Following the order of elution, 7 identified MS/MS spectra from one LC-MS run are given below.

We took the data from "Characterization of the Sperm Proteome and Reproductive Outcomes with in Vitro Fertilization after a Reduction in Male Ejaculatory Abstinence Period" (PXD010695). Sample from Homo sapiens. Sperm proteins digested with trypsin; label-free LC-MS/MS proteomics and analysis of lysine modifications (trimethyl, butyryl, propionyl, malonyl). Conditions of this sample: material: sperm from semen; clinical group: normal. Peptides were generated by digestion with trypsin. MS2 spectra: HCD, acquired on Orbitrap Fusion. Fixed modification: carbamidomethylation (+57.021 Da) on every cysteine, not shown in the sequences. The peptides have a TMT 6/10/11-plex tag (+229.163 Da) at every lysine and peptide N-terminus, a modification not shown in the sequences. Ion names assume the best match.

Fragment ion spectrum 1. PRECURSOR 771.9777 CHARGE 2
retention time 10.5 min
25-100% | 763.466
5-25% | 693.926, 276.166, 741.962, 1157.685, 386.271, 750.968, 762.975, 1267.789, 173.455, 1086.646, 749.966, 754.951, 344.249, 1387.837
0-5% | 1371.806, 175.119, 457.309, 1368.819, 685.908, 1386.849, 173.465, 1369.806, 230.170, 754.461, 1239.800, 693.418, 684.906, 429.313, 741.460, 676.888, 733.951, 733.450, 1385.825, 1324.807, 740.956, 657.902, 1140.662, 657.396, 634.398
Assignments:
175.12,y1
230.17,cleaved tag
276.17,y2
386.27,b1
429.31,a2
457.31,b2
634.40,b8^2
762.98,prec-H2O^2
763.47,prec-NH3^2
1086.65,y8
1140.66,y9-NH3
1157.69,y9
1239.80,a8
1267.79,b8
Hits:
#1 RAPGGIKETR - 90%

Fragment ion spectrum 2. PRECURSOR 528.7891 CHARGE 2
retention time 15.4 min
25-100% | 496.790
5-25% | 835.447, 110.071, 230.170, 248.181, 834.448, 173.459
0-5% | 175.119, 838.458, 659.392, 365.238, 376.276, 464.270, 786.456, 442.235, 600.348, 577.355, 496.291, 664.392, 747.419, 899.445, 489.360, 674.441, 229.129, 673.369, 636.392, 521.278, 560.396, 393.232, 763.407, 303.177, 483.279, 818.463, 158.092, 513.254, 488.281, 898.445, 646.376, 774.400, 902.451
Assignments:
158.09,y1-NH3
175.12,y1
229.13,y2-NH3
230.17,cleaved tag
365.24,a1
393.23,b1
464.27,b2
496.79,prec-CH4SO^2
577.36,b3
600.35,y6-CH4SO
636.39,a4
646.38,b4-H2O
664.39,b4
747.42,b5-CH4SO
818.46,b6-CH4SO
Hits:
#1 YAISM(+15.99)AR - 90%

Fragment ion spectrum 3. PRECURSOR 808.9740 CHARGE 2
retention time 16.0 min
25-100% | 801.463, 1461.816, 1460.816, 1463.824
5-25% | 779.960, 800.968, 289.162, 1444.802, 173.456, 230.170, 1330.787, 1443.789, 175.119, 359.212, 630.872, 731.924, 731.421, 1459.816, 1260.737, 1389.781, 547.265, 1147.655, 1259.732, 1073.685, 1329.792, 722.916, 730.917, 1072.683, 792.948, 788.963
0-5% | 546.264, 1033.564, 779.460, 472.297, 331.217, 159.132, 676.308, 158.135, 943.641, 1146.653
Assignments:
175.12,y1
230.17,cleaved tag
289.16,y2
331.22,a1
359.21,b1
472.30,b2
546.26,y4
Hits:
#1 EILKEQENR - 90%

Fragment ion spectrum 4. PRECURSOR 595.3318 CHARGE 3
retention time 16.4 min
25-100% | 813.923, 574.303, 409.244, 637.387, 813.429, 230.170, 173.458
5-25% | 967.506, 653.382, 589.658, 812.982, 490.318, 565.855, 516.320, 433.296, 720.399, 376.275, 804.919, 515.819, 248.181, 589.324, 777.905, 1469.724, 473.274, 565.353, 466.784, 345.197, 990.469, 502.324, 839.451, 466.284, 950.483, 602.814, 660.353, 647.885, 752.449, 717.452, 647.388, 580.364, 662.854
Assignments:
230.17,cleaved tag
345.20,b1
376.28,y1
409.24,b3^2
433.30,y2
473.27,b4^2
574.30,b6^2
580.36,y3
589.32,prec-H2O^3
589.66,prec-NH3^3
602.81,b7^2
637.39,y4
720.40,y9^2
839.45,y6
950.48,y7-NH3
967.51,y7
Hits:
#1 DKDQSDGFGK - 99%

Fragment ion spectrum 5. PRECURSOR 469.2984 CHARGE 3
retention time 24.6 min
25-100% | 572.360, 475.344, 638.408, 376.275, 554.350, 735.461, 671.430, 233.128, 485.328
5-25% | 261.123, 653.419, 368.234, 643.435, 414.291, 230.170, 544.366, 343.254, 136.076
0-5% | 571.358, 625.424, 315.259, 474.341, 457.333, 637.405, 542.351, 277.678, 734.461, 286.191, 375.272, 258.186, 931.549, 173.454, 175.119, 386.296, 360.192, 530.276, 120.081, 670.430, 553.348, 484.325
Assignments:
136.08,Imm-Y
230.17,cleaved tag
233.13,int PY-CO
261.12,int PY
315.26,a1
343.25,b1
360.19,int VPY
368.23,y4^2
376.28,y1
386.30,a2
414.29,b2
457.33,a3
475.34,y2
485.33,b3
544.37,a4
554.35,b4-H2O
572.36,b4
638.41,y3
643.44,a5
653.42,b5-H2O
671.43,b5
735.46,y4
931.55,b7
Hits:
#1 LAASVPYVK - 99%

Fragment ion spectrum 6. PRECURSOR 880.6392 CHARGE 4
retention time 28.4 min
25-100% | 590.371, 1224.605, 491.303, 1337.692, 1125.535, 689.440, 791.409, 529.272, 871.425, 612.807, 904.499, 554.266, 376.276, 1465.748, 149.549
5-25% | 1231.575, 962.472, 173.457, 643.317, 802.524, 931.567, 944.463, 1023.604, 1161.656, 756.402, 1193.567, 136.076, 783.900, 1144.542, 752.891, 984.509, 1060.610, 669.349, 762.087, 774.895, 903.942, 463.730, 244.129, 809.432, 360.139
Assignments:
529.27,y4
643.32,y5
756.40,y6
791.41,b6
871.43,y7
904.50,b7
984.51,y8
1144.54,y9
1193.57,b9
1231.58,y10
Hits:
#1 ASTSTNICELCTCGDEM(+15.99)LSCIDLNPEQR - 90%

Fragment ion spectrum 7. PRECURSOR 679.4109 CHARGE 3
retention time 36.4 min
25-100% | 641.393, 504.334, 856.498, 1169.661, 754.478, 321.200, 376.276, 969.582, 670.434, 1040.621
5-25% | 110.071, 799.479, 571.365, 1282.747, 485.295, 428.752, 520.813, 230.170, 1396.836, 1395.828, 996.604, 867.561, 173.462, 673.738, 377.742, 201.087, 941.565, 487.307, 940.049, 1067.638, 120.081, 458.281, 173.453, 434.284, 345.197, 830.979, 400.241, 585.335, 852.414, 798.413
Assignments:
110.07,Imm-H
201.09,int AE
230.17,cleaved tag
321.20,y3^2
345.20,b1
376.28,y1
377.74,y4^2
434.28,y5^2
458.28,b2
487.31,y2-NH3
504.33,y2
571.37,b3
641.39,y3
670.43,b4
673.74,prec-NH3^3
754.48,y4
799.48,b5
830.98,b13^2
856.50,b6
867.56,y5
969.58,b7
996.60,y6
1040.62,b8
1067.64,y7
1169.66,b9
1282.75,b10
1395.83,b11
1396.84,b11 M+1
Hits:
#1 DLLVEGLAEILHQK - 99%